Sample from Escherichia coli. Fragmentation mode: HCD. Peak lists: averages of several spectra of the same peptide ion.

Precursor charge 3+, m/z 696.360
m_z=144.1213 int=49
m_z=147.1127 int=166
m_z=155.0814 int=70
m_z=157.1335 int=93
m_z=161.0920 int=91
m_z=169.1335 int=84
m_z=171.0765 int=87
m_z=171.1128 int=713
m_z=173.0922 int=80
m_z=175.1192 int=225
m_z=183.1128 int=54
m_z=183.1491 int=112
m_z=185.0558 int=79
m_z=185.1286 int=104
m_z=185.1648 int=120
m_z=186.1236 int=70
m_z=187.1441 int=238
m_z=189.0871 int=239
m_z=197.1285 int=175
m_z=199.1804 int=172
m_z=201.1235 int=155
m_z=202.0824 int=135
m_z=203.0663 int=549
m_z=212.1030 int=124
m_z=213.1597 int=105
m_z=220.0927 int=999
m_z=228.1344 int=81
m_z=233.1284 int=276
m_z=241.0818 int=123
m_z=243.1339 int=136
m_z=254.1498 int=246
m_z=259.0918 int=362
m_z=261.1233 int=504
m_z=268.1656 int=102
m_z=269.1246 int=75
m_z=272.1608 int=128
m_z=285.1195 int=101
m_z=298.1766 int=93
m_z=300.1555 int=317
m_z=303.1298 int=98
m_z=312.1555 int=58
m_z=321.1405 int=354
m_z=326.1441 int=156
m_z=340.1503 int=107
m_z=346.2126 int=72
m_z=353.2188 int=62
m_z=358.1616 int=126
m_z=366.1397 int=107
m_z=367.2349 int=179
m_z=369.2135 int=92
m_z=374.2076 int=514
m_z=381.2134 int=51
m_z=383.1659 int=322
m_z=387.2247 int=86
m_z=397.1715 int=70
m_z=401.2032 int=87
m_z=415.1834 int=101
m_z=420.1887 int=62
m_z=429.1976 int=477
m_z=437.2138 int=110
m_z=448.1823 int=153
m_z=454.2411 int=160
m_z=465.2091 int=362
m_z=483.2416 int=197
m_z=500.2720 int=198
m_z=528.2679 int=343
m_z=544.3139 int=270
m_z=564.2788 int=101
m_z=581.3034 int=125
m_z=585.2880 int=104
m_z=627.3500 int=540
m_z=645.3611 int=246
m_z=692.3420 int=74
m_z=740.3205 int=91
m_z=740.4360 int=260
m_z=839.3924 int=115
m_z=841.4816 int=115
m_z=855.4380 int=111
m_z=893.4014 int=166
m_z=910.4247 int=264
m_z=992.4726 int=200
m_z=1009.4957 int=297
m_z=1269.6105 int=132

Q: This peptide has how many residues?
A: Peptide length = 20 residues.

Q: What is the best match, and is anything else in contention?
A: GIEEVGPNNVPYIVATITSN (0.99)

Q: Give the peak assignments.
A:
b2: 171.1128
y2-H2O: 202.0824
y2-NH3: 203.0663
y2: 220.0927
int. VGP: 254.1498
int. GPN: 269.1246
a3: 272.1608
b3: 300.1555
y3-H2O: 303.1298
y3: 321.1405
int. PNN: 326.1441
int. EEV-H2O: 340.1503
int. EEV: 358.1616
int. PYI: 374.2076
int. GPNN: 383.1659
int. ATIT: 387.2247
a4: 401.2032
int. EEVG: 415.1834
b4: 429.1976
a5: 500.2720
b5: 528.2679
int. PYIVA: 544.3139
b6: 585.2880
int. PYIVAT: 645.3611
b9-NH3: 893.4014
b9: 910.4247
b10-NH3: 992.4726
b10: 1009.4957
b12: 1269.6105

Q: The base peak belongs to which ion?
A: m/z 220.0927 = y2; the last 2 residues (SN), charge 1+.

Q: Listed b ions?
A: b2, b3, b4, b5, b6, b9, b10 and b12.